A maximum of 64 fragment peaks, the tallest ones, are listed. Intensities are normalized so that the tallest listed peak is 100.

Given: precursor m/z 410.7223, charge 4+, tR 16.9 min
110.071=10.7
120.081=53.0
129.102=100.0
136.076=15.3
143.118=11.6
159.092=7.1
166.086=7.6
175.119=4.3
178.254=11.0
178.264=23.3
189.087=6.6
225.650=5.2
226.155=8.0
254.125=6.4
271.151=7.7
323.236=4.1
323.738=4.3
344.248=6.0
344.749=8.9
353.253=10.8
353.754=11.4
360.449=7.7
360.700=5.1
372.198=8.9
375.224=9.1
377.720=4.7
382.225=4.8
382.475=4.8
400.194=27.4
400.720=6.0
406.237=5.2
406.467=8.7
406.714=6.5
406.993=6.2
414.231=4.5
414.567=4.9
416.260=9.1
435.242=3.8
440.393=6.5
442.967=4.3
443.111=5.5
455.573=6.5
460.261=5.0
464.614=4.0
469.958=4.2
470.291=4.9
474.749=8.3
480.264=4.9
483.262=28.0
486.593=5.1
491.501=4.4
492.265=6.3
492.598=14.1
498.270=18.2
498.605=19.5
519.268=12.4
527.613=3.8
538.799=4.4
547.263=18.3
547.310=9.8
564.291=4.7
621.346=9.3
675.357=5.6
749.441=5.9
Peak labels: 120.081 [immonium F], 483.262 [y8 2+], 400.194 [b3], 547.263 [b4], 519.268 [a4], 547.310 [y9 2+], 621.346 [y5], 375.224 [y6 2+], 372.198 [a3], 406.467 [parent-NH3 4+], 474.749 [y8-NH3 2+], 271.151 [b2], 166.086 [y1], 406.714 [parent-NH3 4+ M+1], 254.125 [b2-NH3], 492.265 [b12 3+], 749.441 [y6], 675.357 [b5], 414.567 [y10 3+ M+1], 414.231 [y10 3+], 538.799 [y9-NH3 2+]
Top candidate: NREFKSEKGRNKF
Match confidence: secure, 99%
PTMs: none; Elemental formula: C71H114N24O21; Matched intensity: 37%; Backbone bonds with an ion: 7 of 12; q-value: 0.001; Protein: Complement C3 (C3, P01024); Species: Homo sapiens; Precursor neutral mass: 1638.860 Da; Order not fixed by the main ion series: N1-R2, S6-E7, G9-K12

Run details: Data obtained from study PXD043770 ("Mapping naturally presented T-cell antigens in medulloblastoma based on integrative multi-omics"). organism=Homo sapiens. Conditions of this sample: material: brain tumor tissue; clinical group: medulloblastoma; extract: HLA class II immunoprecipitation (Tü39 and L243). Digestion enzyme: none used. MS/MS on Orbitrap Fusion Lumos, fragmentation by HCD.